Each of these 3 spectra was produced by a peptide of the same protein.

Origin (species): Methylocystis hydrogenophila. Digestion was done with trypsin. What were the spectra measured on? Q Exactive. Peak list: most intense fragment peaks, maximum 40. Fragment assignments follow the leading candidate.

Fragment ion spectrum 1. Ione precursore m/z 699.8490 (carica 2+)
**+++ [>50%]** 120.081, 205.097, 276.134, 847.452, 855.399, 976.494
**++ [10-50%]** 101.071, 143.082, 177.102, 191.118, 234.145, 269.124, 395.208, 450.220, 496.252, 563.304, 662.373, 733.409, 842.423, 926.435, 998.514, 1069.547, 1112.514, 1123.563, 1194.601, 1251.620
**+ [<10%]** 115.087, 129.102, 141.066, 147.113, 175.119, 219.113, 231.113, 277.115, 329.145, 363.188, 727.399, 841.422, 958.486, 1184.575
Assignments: 147.113: y1+ +K, 234.145: y2+ +S, 363.188: y3+ +E, 450.220: y4+ +S, 563.304: y5+ +L, 662.373: y6+ +V, 733.409: y7+ +A, 847.452: y8+ +N, 976.494: y9+ +E, 1123.563: y10+ +F, 1194.601: y11+ +A, 1251.620: y12+ +G, 205.097: b2+ +FG, 276.134: b3+ +A, 129.102: y1-H2O+, 958.486: y9-H2O+, 177.102: a2+, 191.118: int(AF-CO), 219.113: int(AF), 120.081: immonium F
Candidates:
#1 FGAFENAVLSESK	99%

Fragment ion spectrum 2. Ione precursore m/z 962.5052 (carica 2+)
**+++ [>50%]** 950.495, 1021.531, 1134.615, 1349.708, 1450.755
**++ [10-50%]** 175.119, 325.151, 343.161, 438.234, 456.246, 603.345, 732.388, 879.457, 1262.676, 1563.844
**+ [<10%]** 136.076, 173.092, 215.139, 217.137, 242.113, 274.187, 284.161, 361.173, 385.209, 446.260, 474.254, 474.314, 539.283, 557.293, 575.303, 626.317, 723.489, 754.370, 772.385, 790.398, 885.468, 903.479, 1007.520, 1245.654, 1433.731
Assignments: 175.119: y1+ +R, 274.187: y2+ +V, 603.345: y5+ +ETV, 732.388: y6+ +E, 879.457: y7+ +F, 950.495: y8+ +A, 1021.531: y9+ +A, 1134.615: y10+ +L, 1262.676: y11+ +Q, 1349.708: y12+ +S, 1450.755: y13+ +T, 1563.844: y14+ +L, 173.092: b2+ +AT, 361.173: b4+ +ST, 474.254: b5+ +L, 575.303: b6+ +T, 790.398: b8+ +SQ, 903.479: b9+ +L, 1245.654: y11-NH3+, 1433.731: y13-NH3+, 242.113: b3-H2O+, 343.161: b4-H2O+, 456.246: b5-H2O+, 557.293: b6-H2O+, 772.385: b8-H2O+, 885.468: b9-H2O+, 446.260: a5+, 215.139: int(TL)
Candidates:
#1 ATSTLTSQLAAFEETVVR	99%

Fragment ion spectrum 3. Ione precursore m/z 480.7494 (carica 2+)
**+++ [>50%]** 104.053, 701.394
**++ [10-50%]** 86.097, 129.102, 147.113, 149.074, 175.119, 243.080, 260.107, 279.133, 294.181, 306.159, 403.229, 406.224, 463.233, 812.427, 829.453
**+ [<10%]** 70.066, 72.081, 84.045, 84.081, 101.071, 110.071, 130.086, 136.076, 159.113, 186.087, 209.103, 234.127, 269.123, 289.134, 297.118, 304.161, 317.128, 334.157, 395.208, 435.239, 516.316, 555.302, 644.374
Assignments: 175.119: y1+ +R, 304.161: y2+ +E, 403.229: y3+ +V, 516.316: y4+ +L, 294.181: y5++ +A, 644.374: y6+ +G, 701.394: y7+ +G, 829.453: y8+ +Q, 260.107: b2+ +MQ, 317.128: b3+ +G, 812.427: y8-NH3+, 406.224: y8-H2O++, 243.080: b2-NH3+, 289.134: a3+, 186.087: int(QG), 72.081: immonium V, 84.045: immonium E-H2O, 86.097: immonium L/I, 101.071: immonium Q, 104.053: immonium M
Candidates:
#1 MQGGALVER	99%

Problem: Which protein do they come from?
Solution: Apolipoprotein acyltransferase (F7D13_14795, A0ABX6EM46, Methylocystis rosea).